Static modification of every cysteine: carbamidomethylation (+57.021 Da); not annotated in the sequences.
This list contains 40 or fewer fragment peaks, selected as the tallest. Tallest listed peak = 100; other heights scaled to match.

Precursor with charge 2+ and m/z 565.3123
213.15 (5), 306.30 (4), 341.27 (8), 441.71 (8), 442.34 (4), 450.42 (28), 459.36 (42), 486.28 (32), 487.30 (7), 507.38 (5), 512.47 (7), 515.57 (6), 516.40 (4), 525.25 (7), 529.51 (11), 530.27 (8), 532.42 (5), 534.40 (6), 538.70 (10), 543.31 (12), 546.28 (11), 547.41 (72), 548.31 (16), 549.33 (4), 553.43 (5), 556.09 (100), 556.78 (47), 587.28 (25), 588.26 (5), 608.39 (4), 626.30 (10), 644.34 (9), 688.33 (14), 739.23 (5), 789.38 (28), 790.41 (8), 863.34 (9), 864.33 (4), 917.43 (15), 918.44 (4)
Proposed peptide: VLQTTTPNQK - very high, 99%
Modified residues: none
Elemental formula: C48H84N14O17
Theoretical neutral mass: 1128.6139 Da
Precursor error: -3.4 ppm
What each peak is: b2 at 213.15 | b3 at 341.27 | b4 at 442.34 | y8-H2O²⁺ at 450.42 | y8²⁺ at 459.36 | y4 at 486.28 | y4 M+1 at 487.30 | b5-H2O at 525.25 | b5 at 543.31 | parent-H2O²⁺ at 556.09 | y5 at 587.28 | y5 M+1 at 588.26 | b6-H2O at 626.30 | b6 at 644.34 | y6 at 688.33 | y7 at 789.38 | y7 M+1 at 790.41 | y8 at 917.43 | y8 M+1 at 918.44

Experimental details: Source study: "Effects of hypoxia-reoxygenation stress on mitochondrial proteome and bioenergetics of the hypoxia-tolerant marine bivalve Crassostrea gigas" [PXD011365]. Sample from Magallana gigas. Sample details: material: gill mitochondria; extract: phosphoprotein-enriched mitochondrial proteins. Protein digestion was performed with trypsin. Low-resolution MS/MS; allow 0.5 m/z on fragment masses.